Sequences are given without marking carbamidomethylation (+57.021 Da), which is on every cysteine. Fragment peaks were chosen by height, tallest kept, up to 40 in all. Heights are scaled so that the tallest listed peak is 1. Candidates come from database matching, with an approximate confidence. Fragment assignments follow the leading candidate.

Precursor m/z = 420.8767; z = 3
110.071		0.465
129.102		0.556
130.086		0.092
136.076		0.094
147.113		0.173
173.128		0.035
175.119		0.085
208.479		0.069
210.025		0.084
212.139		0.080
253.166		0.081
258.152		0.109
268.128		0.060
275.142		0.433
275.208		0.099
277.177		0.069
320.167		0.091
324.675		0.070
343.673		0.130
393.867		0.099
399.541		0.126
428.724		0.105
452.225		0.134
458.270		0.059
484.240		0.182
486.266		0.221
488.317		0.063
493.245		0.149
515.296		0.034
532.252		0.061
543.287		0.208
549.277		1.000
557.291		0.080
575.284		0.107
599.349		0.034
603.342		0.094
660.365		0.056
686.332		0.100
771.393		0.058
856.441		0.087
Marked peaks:
175.12  y1+
452.23  y3+
549.28  y4+
275.14  y4++
686.33  y5+
343.67  y5++
856.44  y7+
428.72  y7++
493.25  y8++
557.29  y9++
575.28  b5+
532.25  y4-NH3+
484.24  y8-H2O++
212.14  b2-CH4SO+
399.54  p-CH4SO+++
110.07  Imm-H
136.08  Imm-Y
Peptide candidates:
1. M(ox)KEGIHPNYR (0.99)
Molecular formula: C54H85N17O16S
Error: +0.1 ppm
Matched intensity: 58%
Bond coverage: 7 of 9
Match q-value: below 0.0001
Protein: Large ribosomal subunit protein bL31B (rpmE2, A0A081V4G1)
Position in protein: 1-10

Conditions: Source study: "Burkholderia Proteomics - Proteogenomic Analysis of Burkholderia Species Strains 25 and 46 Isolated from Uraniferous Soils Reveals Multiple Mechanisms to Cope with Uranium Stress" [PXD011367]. The analysed material came from Burkholderia sp. H5.7(2011). Enzyme: trypsin. Instrument used: Q Exactive.